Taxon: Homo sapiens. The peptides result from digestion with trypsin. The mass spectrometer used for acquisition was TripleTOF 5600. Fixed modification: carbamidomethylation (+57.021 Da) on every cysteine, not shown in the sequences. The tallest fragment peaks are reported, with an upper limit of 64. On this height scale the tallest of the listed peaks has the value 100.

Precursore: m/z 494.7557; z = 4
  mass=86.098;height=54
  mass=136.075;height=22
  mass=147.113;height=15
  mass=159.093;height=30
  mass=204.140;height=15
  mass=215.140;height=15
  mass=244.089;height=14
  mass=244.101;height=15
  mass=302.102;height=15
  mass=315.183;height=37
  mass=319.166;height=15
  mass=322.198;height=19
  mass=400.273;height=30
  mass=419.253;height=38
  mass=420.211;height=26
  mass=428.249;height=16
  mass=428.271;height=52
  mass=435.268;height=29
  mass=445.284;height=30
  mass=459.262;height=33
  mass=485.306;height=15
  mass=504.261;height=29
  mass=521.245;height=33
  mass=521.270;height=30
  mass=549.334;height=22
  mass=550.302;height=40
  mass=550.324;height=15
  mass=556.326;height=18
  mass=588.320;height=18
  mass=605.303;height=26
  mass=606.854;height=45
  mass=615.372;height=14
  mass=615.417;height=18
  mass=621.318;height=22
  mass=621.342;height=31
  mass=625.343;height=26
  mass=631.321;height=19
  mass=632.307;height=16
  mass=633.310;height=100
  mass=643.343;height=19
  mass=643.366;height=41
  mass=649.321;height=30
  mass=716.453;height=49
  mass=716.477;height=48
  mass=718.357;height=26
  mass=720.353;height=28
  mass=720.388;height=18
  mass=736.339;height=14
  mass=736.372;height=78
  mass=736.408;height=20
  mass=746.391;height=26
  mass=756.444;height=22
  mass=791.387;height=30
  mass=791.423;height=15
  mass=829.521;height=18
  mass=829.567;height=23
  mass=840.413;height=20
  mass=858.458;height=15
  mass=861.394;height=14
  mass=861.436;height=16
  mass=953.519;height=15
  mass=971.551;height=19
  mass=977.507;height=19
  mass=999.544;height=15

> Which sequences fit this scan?
RSALQSINEWAAQTTDGK
Match probability: 0.99
Close rivals: none in contention

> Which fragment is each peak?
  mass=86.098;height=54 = immonium L/I
  mass=136.075;height=22 = unassigned
  mass=147.113;height=15 = y1
  mass=159.093;height=30 = immonium W
  mass=204.140;height=15 = y2
  mass=215.140;height=15 = unassigned
  mass=244.089;height=14 = unassigned
  mass=244.101;height=15 = unassigned
  mass=302.102;height=15 = unassigned
  mass=315.183;height=37 = b3
  mass=319.166;height=15 = y3
  mass=322.198;height=19 = unassigned
  mass=400.273;height=30 = unassigned
  mass=419.253;height=38 = unassigned
  mass=420.211;height=26 = y4
  mass=428.249;height=16 = unassigned
  mass=428.271;height=52 = b4
  mass=435.268;height=29 = unassigned
  mass=445.284;height=30 = unassigned
  mass=459.262;height=33 = unassigned
  mass=485.306;height=15 = unassigned
  mass=504.261;height=29 = unassigned
  mass=521.245;height=33 = unassigned
  mass=521.270;height=30 = y5
  mass=549.334;height=22 = unassigned
  mass=550.302;height=40 = unassigned
  mass=550.324;height=15 = unassigned
  mass=556.326;height=18 = b5
  mass=588.320;height=18 = unassigned
  mass=605.303;height=26 = unassigned
  mass=606.854;height=45 = unassigned
  mass=615.372;height=14 = unassigned
  mass=615.417;height=18 = unassigned
  mass=621.318;height=22 = unassigned
  mass=621.342;height=31 = unassigned
  mass=625.343;height=26 = b6-H2O
  mass=631.321;height=19 = y6-H2O
  mass=632.307;height=16 = unassigned
  mass=633.310;height=100 = unassigned
  mass=643.343;height=19 = b6
  mass=643.366;height=41 = unassigned
  mass=649.321;height=30 = y6
  mass=716.453;height=49 = unassigned
  mass=716.477;height=48 = unassigned
  mass=718.357;height=26 = unassigned
  mass=720.353;height=28 = y7
  mass=720.388;height=18 = unassigned
  mass=736.339;height=14 = unassigned
  mass=736.372;height=78 = unassigned
  mass=736.408;height=20 = unassigned
  mass=746.391;height=26 = unassigned
  mass=756.444;height=22 = b7
  mass=791.387;height=30 = y8
  mass=791.423;height=15 = unassigned
  mass=829.521;height=18 = unassigned
  mass=829.567;height=23 = unassigned
  mass=840.413;height=20 = unassigned
  mass=858.458;height=15 = unassigned
  mass=861.394;height=14 = unassigned
  mass=861.436;height=16 = unassigned
  mass=953.519;height=15 = unassigned
  mass=971.551;height=19 = unassigned
  mass=977.507;height=19 = unassigned
  mass=999.544;height=15 = b9

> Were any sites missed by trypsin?
Total missed: 1 (after R1).

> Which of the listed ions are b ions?
b3, b4, b5, b6, b7 and b9.

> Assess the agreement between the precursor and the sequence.
Using the theoretical m/z of 494.7513, one obtains an error of +9.0 ppm.

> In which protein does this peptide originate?
Serpin H1 (SERPINH1, P50454), residues 167 to 184.